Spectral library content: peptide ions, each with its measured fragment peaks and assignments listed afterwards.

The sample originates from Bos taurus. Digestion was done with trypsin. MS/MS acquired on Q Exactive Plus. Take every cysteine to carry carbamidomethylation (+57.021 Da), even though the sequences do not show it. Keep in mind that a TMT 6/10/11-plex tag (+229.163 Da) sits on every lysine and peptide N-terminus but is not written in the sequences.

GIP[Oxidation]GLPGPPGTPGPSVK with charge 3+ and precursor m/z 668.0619
101.07	8	?
110.07	58	?
120.08	30	?
133.04	12	?
136.08	33	?
155.08	43	PG internal
155.13	5	?
157.10	6	PS-CO internal
159.09	5	?
167.08	4	PS-H2O internal
173.15	14	?
175.12	11	?
185.09	8	PS internal
186.15	9	?
212.14	5	?
228.13	6	?
230.17	93	intact tag
238.12	4	PGT-H2O internal
242.11	4	GPS internal
247.18	5	?
248.18	100	?
252.13	13	PGP internal
256.13	7	PGT internal
257.17	5	?
261.09	8	?
287.19	18	b1
309.16	8	GPPG internal
321.15	6	?
325.19	10	GLPG internal
330.22	23	y4²⁺
335.17	10	?
353.18	12	PPGT internal
359.03	14	?
372.28	27	a2
376.28	81	y1
384.76	5	?
392.20	11	?
400.27	60	b2
406.21	8	PGPPG internal
407.25	26	y6²⁺
410.25	7	?
427.72	6	?
473.33	8	?
475.28	4	?
475.34	20	y2
489.25	9	?
504.33	5	?
513.33	6	b3
542.35	5	a4
562.38	16	y3
570.34	44	b4
574.33	7	y10-H2O²⁺
583.34	17	y10²⁺
584.33	5	?
638.82	5	?
655.43	49	a5
659.43	25	y4
682.43	6	?
683.43	68	b5
716.45	26	y5
813.50	64	y6
837.50	42	b7
1068.61	10	y9
1180.65	5	?
Assignment confidence: fairly high, 90%